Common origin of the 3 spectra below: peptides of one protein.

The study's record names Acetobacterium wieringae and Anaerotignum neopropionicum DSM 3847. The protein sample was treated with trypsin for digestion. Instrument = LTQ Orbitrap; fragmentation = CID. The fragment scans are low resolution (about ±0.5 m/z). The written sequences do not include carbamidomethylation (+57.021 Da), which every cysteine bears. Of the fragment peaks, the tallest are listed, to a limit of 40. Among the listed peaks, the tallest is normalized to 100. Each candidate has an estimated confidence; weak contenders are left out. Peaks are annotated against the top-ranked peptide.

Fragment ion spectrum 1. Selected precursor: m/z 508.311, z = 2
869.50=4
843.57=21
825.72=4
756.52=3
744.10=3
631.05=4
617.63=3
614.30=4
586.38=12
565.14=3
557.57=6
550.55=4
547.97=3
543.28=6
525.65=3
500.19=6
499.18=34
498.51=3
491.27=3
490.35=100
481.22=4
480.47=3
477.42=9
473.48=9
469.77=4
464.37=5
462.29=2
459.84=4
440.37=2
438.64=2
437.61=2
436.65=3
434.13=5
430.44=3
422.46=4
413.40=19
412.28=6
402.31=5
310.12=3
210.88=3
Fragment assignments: y4 (402.31), y6 (586.38), y9 (843.57), b6 (543.28), b7 (614.30), b10 (869.50), y9-H2O++ (413.40), b5-H2O (412.28), prec-H2O++ (499.18)
Peptide call: ATSGILAAALK - 99%

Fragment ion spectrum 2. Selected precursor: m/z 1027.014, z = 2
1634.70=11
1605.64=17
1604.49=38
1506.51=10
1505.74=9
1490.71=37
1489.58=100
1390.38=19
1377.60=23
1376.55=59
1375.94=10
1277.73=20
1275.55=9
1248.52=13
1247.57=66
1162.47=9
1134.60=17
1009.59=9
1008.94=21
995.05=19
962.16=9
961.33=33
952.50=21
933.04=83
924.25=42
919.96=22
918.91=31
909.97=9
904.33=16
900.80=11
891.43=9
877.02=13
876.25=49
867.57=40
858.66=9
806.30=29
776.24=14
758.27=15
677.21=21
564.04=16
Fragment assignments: y5 (564.04), y6 (677.21), y7 (806.30), y11 (1277.73), y12 (1390.38), y13 (1505.74), y14 (1634.70), y15++ (891.43), b7 (776.24), b8 (904.33), b10 (1134.60), b11 (1247.57), b12 (1376.55), b13 (1489.58), b14 (1604.49), b16++ (933.04), b17++ (961.33), b7-H2O (758.27), b15++ or a8 (876.25), b11 M+1 (1248.52), b12 M+1 (1377.60), b13 M+1 (1490.71), b14 M+1 (1605.64)
Peptide call: TLGFEDLKDDLELDM[Oxidation]IGL - 90%

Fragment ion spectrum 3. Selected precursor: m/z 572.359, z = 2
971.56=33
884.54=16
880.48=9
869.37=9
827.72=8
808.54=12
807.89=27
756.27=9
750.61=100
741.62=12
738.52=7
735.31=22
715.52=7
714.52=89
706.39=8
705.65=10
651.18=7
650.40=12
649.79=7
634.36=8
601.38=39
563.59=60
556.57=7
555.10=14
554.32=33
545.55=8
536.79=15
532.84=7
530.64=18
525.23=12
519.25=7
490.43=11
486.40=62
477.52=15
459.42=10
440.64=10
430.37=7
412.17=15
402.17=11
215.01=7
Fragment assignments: y4 (459.42), y6 (601.38), y7 (714.52), y8 (827.72), y9 (884.54), y10 (971.56), y10++ (486.40), y11++ (536.79), b5 (430.37), b9 (756.27), b10 (869.37), y10-H2O++ (477.52), b5-H2O (412.17), b6-H2O (525.23), b9-H2O (738.52), a5 (402.17), prec-H2O++ (563.59), y7 M+1 (715.52)
Peptide call: ATSGILAAALKK - 99%

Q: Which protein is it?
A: Electron transfer flavoprotein small subunit (acrB_2, A0A136WBL4, Anaerotignum neopropionicum).

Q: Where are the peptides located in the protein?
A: ATSGILAAALK (96-106), ATSGILAAALKK (96-107), TLGFEDLKDDLELDMIGL (202-219).

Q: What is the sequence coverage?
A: Of 263 residues, they cover 30 (11%).